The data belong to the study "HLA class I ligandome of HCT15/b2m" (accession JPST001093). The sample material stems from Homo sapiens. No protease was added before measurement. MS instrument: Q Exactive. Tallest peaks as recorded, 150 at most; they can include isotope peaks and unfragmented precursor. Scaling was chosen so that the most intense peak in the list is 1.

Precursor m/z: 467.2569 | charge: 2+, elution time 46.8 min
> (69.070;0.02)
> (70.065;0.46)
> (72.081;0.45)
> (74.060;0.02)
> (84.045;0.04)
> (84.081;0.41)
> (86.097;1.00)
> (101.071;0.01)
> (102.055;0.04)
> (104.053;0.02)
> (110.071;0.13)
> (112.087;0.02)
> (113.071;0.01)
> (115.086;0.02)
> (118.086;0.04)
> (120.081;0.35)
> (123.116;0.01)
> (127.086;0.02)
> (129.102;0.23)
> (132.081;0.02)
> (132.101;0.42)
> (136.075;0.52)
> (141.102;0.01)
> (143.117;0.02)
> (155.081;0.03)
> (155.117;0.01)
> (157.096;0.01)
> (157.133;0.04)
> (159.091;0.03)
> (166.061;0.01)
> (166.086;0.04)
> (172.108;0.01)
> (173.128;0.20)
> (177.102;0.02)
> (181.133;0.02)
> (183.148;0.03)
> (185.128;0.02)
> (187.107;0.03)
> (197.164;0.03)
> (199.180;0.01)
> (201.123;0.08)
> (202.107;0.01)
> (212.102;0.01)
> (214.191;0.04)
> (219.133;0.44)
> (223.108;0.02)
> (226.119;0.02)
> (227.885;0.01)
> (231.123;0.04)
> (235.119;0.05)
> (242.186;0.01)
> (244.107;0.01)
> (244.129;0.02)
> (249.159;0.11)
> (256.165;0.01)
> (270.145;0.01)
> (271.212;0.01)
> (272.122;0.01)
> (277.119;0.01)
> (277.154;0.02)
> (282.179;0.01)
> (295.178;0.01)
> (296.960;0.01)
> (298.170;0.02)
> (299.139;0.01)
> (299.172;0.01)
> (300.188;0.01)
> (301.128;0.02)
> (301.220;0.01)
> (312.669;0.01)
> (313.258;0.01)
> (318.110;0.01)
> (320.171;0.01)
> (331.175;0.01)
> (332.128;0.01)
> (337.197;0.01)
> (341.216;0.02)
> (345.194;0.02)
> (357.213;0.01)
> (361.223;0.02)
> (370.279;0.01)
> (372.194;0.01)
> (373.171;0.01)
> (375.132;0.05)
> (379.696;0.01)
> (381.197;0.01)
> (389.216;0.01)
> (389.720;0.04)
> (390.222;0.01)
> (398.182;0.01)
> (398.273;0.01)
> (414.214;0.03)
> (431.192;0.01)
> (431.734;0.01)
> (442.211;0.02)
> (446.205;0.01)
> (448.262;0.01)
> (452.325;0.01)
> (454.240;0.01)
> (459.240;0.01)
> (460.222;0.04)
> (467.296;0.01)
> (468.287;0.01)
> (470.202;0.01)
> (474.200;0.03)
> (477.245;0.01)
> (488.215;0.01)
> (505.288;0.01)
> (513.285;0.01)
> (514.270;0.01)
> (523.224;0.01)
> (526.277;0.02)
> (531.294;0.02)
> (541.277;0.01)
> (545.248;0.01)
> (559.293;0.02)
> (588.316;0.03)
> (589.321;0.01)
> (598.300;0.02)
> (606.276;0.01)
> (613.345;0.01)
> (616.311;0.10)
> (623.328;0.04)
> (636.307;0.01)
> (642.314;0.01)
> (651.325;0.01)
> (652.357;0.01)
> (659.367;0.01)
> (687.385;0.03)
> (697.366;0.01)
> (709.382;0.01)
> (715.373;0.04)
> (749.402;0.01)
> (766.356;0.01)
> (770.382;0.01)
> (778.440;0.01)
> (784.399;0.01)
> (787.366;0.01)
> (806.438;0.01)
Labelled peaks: [(72.081, "imm V"), (84.081, "imm K-NH3"), (86.097, "imm L/I"), (129.102, "VG-CO internal"), (132.101, "y1"), (157.096, "VG internal"), (187.107, "VS internal"), (201.123, "y2-H2O"), (214.191, "a2"), (219.133, "y2"), (226.119, "GVS-H2O internal"), (242.186, "b2"), (244.129, "GVS internal"), (256.165, "VGV internal"), (272.122, "DVG internal"), (300.188, "y3-H2O"), (318.110, "CDV internal"), (332.128, "ICD internal"), (345.194, "b3"), (357.213, "y4-H2O"), (375.132, "CDVG internal"), (431.192, "ICDV internal"), (442.211, "b4-H2O"), (460.222, "b4"), (531.294, "a5"), (541.277, "b5-H2O"), (559.293, "b5"), (588.316, "a6"), (589.321, "a6 isotope"), (598.300, "b6-H2O"), (616.311, "b6"), (687.385, "a7"), (697.366, "b7-H2O"), (715.373, "b7"), (784.399, "b8-H2O")]
Call: KICDVGVSL (confidence 99%)
Modifications: none
Elemental formula: C40H72N10O13S
Precursor mass error: -0.9 ppm
Explained intensity: 53%
Bonds covered: 7 of 8
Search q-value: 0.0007
Protein match: Lymphokine-activated killer T-cell-originated protein kinase (PBK, Q96KB5)
Taxon: Homo sapiens
Neutral mass: 932.499 Da
Order taken from the database: K1-I2